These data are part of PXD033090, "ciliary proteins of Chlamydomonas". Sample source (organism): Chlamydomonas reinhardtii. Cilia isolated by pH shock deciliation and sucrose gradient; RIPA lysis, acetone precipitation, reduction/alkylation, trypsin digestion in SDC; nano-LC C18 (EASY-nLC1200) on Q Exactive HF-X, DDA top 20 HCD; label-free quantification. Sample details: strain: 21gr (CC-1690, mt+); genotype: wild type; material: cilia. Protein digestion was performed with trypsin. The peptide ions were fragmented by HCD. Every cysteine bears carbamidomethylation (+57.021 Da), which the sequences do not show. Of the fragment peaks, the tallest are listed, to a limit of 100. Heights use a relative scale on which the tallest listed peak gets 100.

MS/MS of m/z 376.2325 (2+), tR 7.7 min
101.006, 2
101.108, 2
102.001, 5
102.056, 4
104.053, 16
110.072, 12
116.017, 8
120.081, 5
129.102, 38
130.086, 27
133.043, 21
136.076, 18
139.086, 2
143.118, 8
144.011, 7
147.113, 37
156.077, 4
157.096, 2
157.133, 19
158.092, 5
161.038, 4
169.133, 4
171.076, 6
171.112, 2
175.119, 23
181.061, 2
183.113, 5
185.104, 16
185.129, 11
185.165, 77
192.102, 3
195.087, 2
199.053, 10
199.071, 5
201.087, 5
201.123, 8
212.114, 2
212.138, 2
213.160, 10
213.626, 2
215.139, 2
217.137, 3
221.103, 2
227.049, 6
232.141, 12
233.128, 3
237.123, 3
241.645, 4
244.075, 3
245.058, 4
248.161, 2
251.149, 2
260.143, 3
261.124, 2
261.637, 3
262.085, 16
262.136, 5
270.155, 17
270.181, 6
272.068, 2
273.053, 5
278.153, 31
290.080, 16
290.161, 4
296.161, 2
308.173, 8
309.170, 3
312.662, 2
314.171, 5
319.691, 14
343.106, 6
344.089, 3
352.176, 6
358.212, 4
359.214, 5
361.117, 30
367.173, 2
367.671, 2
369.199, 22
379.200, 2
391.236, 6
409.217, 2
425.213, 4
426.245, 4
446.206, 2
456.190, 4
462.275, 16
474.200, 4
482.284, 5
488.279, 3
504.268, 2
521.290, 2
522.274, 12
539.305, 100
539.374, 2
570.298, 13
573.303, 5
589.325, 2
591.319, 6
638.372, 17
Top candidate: LVGLHGR [99%]
Formula: C33H58N12O8
Precursor mass error: +0.5 ppm
Explained intensity: 38%
Bonds covered: 6 of 6
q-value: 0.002
Measured neutral mass: 750.450 Da
Residues the ladder does not order: none
Ion assignments:
175.12  y_1 +R
232.14  y_2 +G
369.20  y_3 +H
482.28  y_4 +L
241.65  y_4(2+)
539.31  y_5 +G
270.16  y_5(2+)
638.37  y_6 +V
319.69  y_6(2+)
213.16  b_2 +LV
270.18  b_3 +G
158.09  y_1-NH3
352.18  y_3-NH3
522.27  y_5-NH3
185.17  a_2
308.17  internal GLH
110.07  imm(H)